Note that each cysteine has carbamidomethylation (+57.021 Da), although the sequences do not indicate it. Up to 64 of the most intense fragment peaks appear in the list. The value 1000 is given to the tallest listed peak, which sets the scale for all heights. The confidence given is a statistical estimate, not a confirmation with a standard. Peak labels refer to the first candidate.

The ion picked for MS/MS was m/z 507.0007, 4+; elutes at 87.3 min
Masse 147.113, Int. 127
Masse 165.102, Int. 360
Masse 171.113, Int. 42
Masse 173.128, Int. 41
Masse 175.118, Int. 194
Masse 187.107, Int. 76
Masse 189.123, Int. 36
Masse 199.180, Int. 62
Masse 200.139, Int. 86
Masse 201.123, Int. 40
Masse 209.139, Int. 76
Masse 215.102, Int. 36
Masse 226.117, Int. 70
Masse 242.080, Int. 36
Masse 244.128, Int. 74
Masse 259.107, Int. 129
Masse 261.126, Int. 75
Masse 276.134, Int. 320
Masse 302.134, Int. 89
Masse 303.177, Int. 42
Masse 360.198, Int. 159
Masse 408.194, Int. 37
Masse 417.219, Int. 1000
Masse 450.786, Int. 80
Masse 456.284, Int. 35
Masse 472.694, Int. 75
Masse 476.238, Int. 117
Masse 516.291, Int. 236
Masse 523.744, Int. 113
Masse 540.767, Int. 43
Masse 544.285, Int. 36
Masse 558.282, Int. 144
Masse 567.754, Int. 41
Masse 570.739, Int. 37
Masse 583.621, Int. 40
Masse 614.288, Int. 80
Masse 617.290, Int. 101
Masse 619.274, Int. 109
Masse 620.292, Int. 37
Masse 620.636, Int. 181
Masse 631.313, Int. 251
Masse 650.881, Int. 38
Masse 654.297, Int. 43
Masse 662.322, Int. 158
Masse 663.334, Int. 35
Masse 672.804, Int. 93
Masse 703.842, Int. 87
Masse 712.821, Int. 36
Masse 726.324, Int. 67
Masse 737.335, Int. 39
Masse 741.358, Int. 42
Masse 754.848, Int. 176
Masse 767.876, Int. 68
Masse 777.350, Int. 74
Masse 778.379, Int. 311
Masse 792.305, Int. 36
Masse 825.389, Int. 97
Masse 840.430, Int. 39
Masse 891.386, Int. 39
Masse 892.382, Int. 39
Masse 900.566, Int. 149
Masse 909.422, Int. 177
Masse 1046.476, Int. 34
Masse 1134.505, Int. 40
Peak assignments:
- 417.22: y4
- 276.13: b2
- 778.38: y7
- 631.31: y6
- 516.29: y5
- 175.12: y1
- 909.42: y8
- 754.85: b12^2
- 360.20: y3
- 558.28: b9^2
- 259.11: b2-NH3
- 523.74: y9^2
- 617.29: b16^3
- 825.39: y14^2
- 703.84: y12^2
- 614.29: y6-NH3
- 187.11: int(VD-CO)
- 244.13: int(DK)
- 767.88: y13^2
- 654.30: y11^2
- 303.18: y2
- 583.62: y15^3
- 892.38: y8-NH3
- 215.10: int(VD)
- 1046.48: y9
Putative peptide: FQVDKVNFHMFDVGGQR as its M+1 isotope
Confidence: strong
Modified residues: none; Share of listed intensity explained: 59%; Order not fixed by the main ion series: F1-Q2, N7-F8

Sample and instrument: The sample was taken from Homo sapiens. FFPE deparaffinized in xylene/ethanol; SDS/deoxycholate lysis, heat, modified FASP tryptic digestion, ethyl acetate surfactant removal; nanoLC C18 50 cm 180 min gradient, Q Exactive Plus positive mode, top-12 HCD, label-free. The sample: material: colon mucosal biopsy (sigmoid colon); clinical group: healthy; treatment: RNAlater; time: 0 min before stabilization; method: label-free nanoLC-MS/MS, Q Exactive Plus, positive HCD. The protease here was trypsin. For these spectra the fragmentation method was HCD.